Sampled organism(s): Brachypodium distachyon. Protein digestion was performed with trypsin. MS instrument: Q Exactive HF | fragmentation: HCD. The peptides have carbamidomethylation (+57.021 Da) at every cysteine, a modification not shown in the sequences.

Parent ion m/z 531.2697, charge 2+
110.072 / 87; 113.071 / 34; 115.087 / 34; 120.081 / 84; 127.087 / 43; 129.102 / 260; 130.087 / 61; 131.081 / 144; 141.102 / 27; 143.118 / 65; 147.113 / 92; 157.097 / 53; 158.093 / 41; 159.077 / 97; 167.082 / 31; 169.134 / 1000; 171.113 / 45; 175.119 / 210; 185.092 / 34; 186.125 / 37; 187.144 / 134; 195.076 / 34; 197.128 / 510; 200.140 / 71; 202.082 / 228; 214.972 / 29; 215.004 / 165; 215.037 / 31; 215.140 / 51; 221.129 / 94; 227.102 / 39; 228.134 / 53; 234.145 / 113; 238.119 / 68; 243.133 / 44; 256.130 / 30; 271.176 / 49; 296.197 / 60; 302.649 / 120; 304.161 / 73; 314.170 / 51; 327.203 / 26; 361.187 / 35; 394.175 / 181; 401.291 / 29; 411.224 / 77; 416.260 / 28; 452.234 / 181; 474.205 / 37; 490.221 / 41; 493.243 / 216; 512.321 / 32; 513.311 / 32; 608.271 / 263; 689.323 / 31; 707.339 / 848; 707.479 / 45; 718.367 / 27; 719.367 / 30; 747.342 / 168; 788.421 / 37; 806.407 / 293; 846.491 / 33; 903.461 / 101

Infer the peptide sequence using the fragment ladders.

The neutral mass is 1060.525 Da for the 2+ precursor at m/z 531.2697.

From a start of water plus a proton (19.018), the y ions read from the C-terminal end:
y1 147.113: +128.095 = K
y2 234.145: +87.032 = S
y3 394.175: +160.030 = C(+57.02)
y4 493.243: +99.068 = V
y5 608.271: +115.028 = D
y6 707.339: +99.068 = V
y7 806.407: +99.068 = V
y8 903.461: +97.054 = P
From the end of the y ladder to the whole peptide (MH+): 158.07 = perhaps A + S, or G + T (order unknown)

From a start of one proton (1.007), the b ions read from the N-terminal end:
b2 159.077: +158.070 = perhaps A + S, or G + T (order unknown)
b3 256.130: +97.053 = P

Sequence with mass gaps: [158.070 Da]PVVDVCSK.

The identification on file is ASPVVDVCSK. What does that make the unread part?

AS weighs 158.069, for the gap of 158.070.
Its calculated mass is 1060.522 Da, and the precursor gives 1060.525.

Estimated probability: 0.99
What each peak is: y1-H2O 129.102, y1-NH3 130.087, a2 131.081, y1 147.113, b2 159.077, a3 228.134, y2 234.145, b3-H2O 238.119, b3 256.130, internal PVV 296.197, internal VVD 314.170, y3 394.175, internal PVVD 411.224, y8^2 452.234, internal VDVC 474.205, y4 493.243, y5 608.271, y6-H2O 689.323, y6 707.339, y7 806.407, y8 903.461